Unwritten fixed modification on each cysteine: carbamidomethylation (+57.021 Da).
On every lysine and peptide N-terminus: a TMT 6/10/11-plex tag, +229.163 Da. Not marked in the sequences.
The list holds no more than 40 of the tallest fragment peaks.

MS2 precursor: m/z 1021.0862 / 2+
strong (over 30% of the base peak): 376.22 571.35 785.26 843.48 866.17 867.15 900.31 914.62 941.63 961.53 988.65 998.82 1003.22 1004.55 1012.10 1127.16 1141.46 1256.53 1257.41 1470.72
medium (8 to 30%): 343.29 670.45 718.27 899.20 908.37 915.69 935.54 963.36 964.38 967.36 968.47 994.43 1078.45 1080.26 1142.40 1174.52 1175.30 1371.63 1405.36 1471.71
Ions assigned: y1 376.22, y4 718.27, y6 914.62, y8 1141.46, y9 1256.53, y10 1371.63, y11 1470.72, b1 343.29, b4 670.45, b5 785.26, b6 900.31, b3 or y8^2 571.35, p-H2O^2 1012.10, y6 iso1 915.69, y8 iso1 1142.40, y9 iso1 1257.41, y11 iso1 1471.71
Proposed peptide: ILDVN(deam)DNIPVVENK (near certain, 98%)
Elemental formula: C85[13C]8H155N19[15N]2O29 | Calculated mass: 2040.1509 Da | Precursor mass error: +3.4 ppm | Bonds covered: 8 of 13 | Source protein: Desmoglein-2 (DSG2, Q14126) | Neutral mass: 2040.158 Da | Order not shown by the fragments: L2-D3, N7-I8, P9-V10, V11-N13

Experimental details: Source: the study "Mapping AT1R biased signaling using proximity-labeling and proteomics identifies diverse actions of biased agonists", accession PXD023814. Origin (species): Homo sapiens. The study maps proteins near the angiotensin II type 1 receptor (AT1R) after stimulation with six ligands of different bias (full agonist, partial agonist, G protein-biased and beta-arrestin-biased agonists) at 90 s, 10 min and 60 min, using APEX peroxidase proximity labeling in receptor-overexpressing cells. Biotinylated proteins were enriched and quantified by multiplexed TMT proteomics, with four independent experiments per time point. The protease here was trypsin. Method used for fragmentation: CID. Fragment m/z values are accurate only to about 0.5.